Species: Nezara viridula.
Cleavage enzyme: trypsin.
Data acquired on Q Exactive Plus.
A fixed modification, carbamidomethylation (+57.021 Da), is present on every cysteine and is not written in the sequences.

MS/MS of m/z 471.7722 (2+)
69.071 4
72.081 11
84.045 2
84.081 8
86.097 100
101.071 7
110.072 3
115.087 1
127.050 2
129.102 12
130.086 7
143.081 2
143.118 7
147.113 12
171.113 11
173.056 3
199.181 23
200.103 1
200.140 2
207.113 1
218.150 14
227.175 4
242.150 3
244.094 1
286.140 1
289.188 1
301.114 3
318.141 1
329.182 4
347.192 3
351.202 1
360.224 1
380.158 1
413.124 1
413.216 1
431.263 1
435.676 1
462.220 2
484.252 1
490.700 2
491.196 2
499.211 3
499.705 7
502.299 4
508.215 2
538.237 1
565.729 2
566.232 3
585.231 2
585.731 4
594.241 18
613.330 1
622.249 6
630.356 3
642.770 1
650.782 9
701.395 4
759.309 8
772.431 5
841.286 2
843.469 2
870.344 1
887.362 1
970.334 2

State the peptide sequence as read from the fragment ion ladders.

The uncharged mass of the precursor at m/z 471.7722 (2+) is 941.530 Da.

y ladder, read from the C-terminal end, beginning with water plus a proton (19.018):
y1 147.113: +128.095 = K
y2 218.150: +71.037 = A
y3 289.188: +71.038 = A
y4 360.224: +71.036 = A
y5 431.263: +71.039 = A
y6 502.299: +71.036 = A
y7 630.356: +128.057 = Q
y8 701.395: +71.039 = A
y9 772.431: +71.036 = A
y10 843.469: +71.038 = A
MH+ - last y ion: 99.07 = V

For the b series, read from the N-terminus and start from a proton (1.007):
b2 171.113: +170.106 = perhaps A + V, or G + L/I (order unknown)
b3 242.150: +71.037 = A

We match the spectrum to VAAAQAAAAAK, calculated mass 941.529 Da.

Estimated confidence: 99%
Peak labels:
imm(V) 72.081
imm(Q-NH3) 84.045
imm(K-NH3) 84.081
imm(Q) 101.071
y1-H2O 129.102
y1-NH3 130.086
a2 143.118
y1 147.113
b2 171.113
y2-H2O 200.140
y2 218.150
b3 242.150
y3 289.188
y8²⁺ 351.202
y4 360.224
y5 431.263
y6 502.299
y7-NH3 613.330
y7 630.356
y8 701.395
y9 772.431
y10 843.469